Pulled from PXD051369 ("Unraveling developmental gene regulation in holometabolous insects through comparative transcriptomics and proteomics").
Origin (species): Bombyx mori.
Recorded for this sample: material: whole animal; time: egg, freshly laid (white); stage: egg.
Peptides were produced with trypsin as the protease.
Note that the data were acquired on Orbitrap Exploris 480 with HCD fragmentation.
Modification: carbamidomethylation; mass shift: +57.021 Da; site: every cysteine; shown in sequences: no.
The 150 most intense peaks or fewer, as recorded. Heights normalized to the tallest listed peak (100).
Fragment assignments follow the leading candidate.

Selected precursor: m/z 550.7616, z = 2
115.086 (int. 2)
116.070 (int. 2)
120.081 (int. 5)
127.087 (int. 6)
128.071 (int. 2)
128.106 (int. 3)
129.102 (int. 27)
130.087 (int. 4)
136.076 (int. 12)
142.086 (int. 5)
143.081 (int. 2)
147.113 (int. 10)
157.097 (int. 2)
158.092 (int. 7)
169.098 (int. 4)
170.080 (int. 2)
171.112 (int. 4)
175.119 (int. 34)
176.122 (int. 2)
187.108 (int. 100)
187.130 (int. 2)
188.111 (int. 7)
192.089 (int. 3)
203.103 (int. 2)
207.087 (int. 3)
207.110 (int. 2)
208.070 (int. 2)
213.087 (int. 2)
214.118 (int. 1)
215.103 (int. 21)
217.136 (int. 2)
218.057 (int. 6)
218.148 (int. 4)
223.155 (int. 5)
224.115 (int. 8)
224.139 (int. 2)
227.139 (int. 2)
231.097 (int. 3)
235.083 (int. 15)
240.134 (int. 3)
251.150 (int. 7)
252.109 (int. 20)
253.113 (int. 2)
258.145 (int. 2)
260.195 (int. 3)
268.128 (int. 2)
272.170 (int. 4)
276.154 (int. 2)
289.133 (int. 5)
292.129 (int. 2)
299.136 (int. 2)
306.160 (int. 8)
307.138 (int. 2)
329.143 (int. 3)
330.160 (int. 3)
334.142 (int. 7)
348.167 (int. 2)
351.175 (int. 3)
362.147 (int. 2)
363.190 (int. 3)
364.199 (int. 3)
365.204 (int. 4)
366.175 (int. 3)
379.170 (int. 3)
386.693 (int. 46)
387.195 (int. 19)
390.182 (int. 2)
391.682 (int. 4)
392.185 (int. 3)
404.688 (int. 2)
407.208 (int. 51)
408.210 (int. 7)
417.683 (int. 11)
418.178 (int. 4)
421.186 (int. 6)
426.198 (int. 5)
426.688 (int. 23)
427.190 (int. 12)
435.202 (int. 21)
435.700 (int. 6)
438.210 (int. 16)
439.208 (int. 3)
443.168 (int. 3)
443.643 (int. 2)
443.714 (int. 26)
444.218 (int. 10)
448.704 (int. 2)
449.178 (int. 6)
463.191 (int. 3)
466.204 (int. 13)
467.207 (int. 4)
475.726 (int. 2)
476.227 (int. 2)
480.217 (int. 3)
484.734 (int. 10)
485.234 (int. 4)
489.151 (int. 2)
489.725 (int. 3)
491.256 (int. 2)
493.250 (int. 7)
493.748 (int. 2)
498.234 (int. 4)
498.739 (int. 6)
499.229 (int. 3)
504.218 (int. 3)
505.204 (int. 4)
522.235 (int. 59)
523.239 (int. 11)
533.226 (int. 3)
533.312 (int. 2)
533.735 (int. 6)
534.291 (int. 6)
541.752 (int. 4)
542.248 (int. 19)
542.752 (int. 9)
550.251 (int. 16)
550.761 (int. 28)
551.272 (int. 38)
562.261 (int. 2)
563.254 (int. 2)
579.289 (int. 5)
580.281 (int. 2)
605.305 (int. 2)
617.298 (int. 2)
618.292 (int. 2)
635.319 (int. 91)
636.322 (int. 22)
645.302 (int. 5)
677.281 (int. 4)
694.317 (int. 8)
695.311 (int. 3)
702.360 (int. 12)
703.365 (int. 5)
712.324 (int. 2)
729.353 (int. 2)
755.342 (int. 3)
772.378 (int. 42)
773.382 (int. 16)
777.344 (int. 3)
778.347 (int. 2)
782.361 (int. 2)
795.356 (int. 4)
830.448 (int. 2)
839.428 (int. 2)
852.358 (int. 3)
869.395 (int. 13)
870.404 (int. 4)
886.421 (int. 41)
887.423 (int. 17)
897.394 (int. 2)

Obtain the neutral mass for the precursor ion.
1099.509 Da = 2 × (m/z − 1.00728).

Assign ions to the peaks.
y1 (175.119), y2 (306.160), y3 (407.208), y4 (522.235), y5 (635.319), y6 (772.378), y6++ (386.693), y7 (886.421), y7++ (443.714), y8++ (493.250), b2 (215.103), b3 (329.143), b4 (466.204), b5 (579.289), b6 (694.317), y1-NH3 (158.092), y2-NH3 (289.133), y3-NH3 (390.182), y4-NH3 (505.204), y5-NH3 (618.292), y7-NH3 (869.395), y7-NH3++ (435.202), y8-NH3++ (484.734), b4-NH3 (449.178), b5-NH3 (562.261), a2 (187.108), a4 (438.210), p-H2O++ (541.752), p-NH3++ (542.248), p++ (550.761), internal VN (214.118), internal HL-CO (223.155), internal NH-CO (224.115), internal HL (251.150), internal NH (252.109), internal HLD (366.175), internal NHLD (480.217), y1 isotope (176.122), a2 isotope (188.111), internal NH isotope (253.113), y6++ isotope (387.195), y3 isotope (408.210), y7-NH3++ isotope (435.700), y7++ isotope (444.218), b4 isotope (467.207), y8-NH3++ isotope (485.234), y8++ isotope (493.748), y4 isotope (523.239), p-NH3++ isotope (542.752), y5 isotope (636.322), y6 isotope (773.382), y7-NH3 isotope (870.404), y7 isotope (887.423)

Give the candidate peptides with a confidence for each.
DVNHLDTMR (very high)